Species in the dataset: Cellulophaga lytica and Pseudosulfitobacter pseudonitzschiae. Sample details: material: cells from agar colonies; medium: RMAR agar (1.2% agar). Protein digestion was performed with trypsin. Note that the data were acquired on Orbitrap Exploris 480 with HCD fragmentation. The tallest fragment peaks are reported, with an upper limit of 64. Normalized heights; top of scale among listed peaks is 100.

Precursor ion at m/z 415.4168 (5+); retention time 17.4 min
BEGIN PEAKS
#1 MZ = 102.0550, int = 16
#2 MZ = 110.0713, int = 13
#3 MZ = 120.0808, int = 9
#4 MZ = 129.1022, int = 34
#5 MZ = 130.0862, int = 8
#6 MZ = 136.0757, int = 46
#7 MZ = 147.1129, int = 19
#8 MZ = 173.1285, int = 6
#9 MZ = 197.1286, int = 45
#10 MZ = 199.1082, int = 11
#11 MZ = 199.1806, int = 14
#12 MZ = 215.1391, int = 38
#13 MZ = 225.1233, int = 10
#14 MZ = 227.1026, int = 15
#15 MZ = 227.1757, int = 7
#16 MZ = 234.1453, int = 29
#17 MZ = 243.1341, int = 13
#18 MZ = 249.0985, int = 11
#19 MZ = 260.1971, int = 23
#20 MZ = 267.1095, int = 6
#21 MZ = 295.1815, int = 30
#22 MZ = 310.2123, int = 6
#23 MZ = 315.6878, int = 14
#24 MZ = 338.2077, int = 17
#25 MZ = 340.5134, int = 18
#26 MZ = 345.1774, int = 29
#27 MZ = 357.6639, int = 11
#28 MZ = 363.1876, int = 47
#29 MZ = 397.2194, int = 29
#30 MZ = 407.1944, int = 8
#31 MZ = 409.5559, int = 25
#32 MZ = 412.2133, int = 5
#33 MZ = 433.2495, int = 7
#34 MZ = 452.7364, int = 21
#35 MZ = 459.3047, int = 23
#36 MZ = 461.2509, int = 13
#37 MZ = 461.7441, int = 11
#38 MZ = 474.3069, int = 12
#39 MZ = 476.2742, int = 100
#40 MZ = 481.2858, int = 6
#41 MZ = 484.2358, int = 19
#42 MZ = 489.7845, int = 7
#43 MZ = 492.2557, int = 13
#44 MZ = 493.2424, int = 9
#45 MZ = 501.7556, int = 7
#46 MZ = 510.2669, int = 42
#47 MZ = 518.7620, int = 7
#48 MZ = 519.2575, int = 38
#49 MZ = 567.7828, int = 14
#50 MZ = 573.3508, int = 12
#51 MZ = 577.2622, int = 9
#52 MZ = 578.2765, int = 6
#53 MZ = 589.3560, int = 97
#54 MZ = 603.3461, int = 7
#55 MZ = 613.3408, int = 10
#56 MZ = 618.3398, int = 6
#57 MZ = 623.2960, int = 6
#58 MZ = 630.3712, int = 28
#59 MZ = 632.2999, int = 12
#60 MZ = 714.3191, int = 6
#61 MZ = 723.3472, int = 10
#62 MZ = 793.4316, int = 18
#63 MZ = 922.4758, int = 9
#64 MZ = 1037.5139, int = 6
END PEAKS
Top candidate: QLVHFDKADPEYGNGVRK
Confidence: very strong
PTMs: none | Chemical formula: C92H141N27O28 | Calculated monoisotopic mass: 2072.0439 Da | Share of listed intensity explained: 41% | From protein: catalase (Celly_3031, F0RDA6) | Species: Cellulophaga lytica | Measured neutral mass: 2072.048 Da
Peak annotations:
102.0550 Imm-E
110.0713 Imm-H
120.0808 Imm-F
129.1022 y1-H2O
130.0862 y1-NH3
136.0757 Imm-Y
147.1129 y1
225.1233 b2-NH3
315.6878 y6 2+
340.5134 y9 3+
397.2194 y7 2+
452.7364 y8-H2O 2+
459.3047 y4
461.2509 b4-NH3
461.7441 y8 2+
501.7556 y9-NH3 2+
510.2669 y9 2+
518.7620 b9-H2O 2+
519.2575 b9-NH3 2+
567.7828 y10 2+
573.3508 y5
613.3408 y6-NH3
630.3712 y6
632.2999 b11-NH3 2+
723.3472 b6-NH3
793.4316 y7
922.4758 y8
1037.5139 b9-NH3